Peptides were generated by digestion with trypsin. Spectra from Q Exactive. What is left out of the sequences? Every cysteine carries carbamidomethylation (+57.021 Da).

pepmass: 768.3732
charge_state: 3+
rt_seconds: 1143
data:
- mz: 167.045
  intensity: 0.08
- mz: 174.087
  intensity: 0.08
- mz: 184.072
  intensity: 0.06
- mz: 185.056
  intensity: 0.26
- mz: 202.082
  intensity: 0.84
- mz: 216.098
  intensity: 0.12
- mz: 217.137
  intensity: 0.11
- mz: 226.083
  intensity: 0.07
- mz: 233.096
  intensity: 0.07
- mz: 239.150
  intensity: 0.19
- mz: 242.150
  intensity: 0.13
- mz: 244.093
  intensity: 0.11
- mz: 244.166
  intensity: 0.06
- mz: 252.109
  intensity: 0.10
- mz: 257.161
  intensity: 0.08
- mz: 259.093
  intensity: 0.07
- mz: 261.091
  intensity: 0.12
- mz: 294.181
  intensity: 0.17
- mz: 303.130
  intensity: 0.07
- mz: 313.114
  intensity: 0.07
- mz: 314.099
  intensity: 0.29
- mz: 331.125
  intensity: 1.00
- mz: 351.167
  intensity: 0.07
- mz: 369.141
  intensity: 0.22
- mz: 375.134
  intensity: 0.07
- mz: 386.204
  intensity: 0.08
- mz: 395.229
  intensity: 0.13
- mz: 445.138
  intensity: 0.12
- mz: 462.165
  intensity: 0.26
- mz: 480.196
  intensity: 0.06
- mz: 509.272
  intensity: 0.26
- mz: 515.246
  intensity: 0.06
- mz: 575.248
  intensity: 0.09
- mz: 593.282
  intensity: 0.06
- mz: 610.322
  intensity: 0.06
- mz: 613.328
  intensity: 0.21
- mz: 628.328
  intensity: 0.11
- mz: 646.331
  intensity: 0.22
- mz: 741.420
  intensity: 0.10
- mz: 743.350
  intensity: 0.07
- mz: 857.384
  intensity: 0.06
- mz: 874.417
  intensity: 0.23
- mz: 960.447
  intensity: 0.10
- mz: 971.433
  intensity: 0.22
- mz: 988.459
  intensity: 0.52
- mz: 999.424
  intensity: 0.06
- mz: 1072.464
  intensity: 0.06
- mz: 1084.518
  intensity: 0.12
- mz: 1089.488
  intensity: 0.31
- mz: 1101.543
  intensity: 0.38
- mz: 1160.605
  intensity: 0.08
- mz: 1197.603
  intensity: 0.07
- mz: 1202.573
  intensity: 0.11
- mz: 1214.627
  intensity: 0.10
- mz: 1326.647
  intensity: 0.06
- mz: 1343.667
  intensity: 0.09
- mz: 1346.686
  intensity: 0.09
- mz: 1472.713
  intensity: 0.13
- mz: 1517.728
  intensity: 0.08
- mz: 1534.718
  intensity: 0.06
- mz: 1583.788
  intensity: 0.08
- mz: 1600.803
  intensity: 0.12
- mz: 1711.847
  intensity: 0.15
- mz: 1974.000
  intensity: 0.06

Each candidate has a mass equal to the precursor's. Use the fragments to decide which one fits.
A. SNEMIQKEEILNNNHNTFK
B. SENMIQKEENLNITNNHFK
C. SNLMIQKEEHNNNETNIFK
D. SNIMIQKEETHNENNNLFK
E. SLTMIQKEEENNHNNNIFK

The answer is A, SNEMIQKEEILNNNHNTFK. For the b and y ions, the match counts are 18 for A, 10 for B, 2 for C, 2 for D and 1 for E.

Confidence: 0.99
Explained peaks: 294.181 y2 | 395.229 y3 | 509.272 y4 | 646.331 y5 | 874.417 y7 | 988.459 y8 | 1101.543 y9 | 1214.627 y10 | 1343.667 y11 | 1472.713 y12 | 1600.803 y13 | 202.082 b2 | 331.125 b3 | 462.165 b4 | 575.248 b5 | 960.447 b8 | 1089.488 b9 | 1202.573 b10 | 743.350 y6-NH3 | 857.384 y7-NH3 | 971.433 y8-NH3 | 1084.518 y9-NH3 | 1197.603 y10-NH3 | 1326.647 y11-NH3 | 1583.788 y13-NH3 | 1711.847 y14-NH3 | 184.072 b2-H2O | 185.056 b2-NH3 | 313.114 b3-H2O | 314.099 b3-NH3 | 445.138 b4-NH3 | 1072.464 b9-NH3 | 593.282 b10-NH3²⁺ | 174.087 a2 | 303.130 a3 | 216.098 internal-NT | 226.083 internal-NE-H2O | 233.096 internal-EM-CO | 242.150 internal-IQ | 244.093 internal-NE | 252.109 internal-NH | 257.161 internal-QK | 259.093 internal-EE | 261.091 internal-EM | 375.134 internal-NEM | 386.204 internal-QKE | 480.196 internal-NNNH | 515.246 internal-QKEE